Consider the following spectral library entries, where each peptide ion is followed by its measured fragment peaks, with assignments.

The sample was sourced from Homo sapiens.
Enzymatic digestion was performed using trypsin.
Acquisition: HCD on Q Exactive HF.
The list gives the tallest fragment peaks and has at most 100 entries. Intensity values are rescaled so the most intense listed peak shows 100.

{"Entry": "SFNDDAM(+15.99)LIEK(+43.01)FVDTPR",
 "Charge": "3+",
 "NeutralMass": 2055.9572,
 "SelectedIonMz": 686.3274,
 "peaks": [[144.080, 4], [147.113, 14], [159.091, 29], [162.091, 7], [175.086, 6], [175.119, 13, "y1+"], [183.112, 8], [186.087, 6], [197.128, 4], [199.180, 7, "internal LI-CO"], [207.113, 100, "a2+"], [211.107, 12], [212.103, 4], [212.164, 5], [215.139, 5, "internal IE-CO"], [216.098, 4], [219.079, 4, "internal AM(+15.99)"], [219.149, 5], [227.175, 4, "internal LI"], [228.097, 3], [228.134, 19], [230.076, 8, "internal ND"], [230.113, 7], [235.107, 19, "b2+"], [240.133, 4], [243.133, 4, "internal IE"], [246.156, 4], [255.145, 10, "y2-NH3+"], [261.126, 3, "internal M(+15.99)L"], [272.171, 19, "y2+"], [274.155, 6], [283.140, 5], [284.123, 5], [284.160, 4], [294.144, 3], [298.154, 3], [311.171, 4], [329.179, 3], [329.193, 5], [333.191, 8], [334.106, 6, "internal DAM(+15.99)"], [345.104, 6, "internal NDD"], [373.219, 51, "y3+"], [399.141, 5], [404.228, 4], [416.141, 6, "internal NDDA"], [422.202, 3], [447.189, 6, "internal DAM(+15.99)L"], [449.132, 7, "internal DDAM(+15.99)"], [464.177, 4, "b4+"], [470.237, 5, "y4-H2O+"], [488.246, 43, "y4+"], [496.275, 4], [501.247, 6], [546.147, 4], [560.277, 15], [562.216, 4], [563.175, 10], [587.314, 47, "y5+"], [589.309, 5], [611.303, 3], [632.230, 4, "b6-H2O+"], [633.216, 4, "b6-NH3+"], [643.316, 4], [650.244, 6, "b6+"], [659.351, 5], [675.303, 4], [676.259, 5], [734.382, 67, "y6+"], [748.357, 4], [762.243, 6], [779.266, 9, "b7-H2O+"], [780.254, 7, "b7-NH3+"], [797.275, 14, "b7+"], [805.383, 12], [819.398, 6], [822.409, 5], [846.361, 3, "b8-CH4SO+"], [858.437, 6], [862.479, 12], [888.457, 17, "y7-NH3+"], [890.429, 4], [892.349, 6, "b8-H2O+"], [893.337, 7, "b8-NH3+"], [904.450, 6], [905.481, 11, "y7+"], [910.359, 11, "b8+"], [915.439, 4], [972.463, 4], [991.519, 25], [999.489, 7], [1017.499, 36, "y8-NH3+"], [1034.526, 24, "y8+"], [1104.603, 9], [1130.587, 10, "y9-NH3+"], [1147.614, 7, "y9+"], [1152.490, 5, "b10+"], [1217.686, 5], [1243.674, 6, "y10-NH3+"], [1244.659, 4]]}
Est. probability: 90%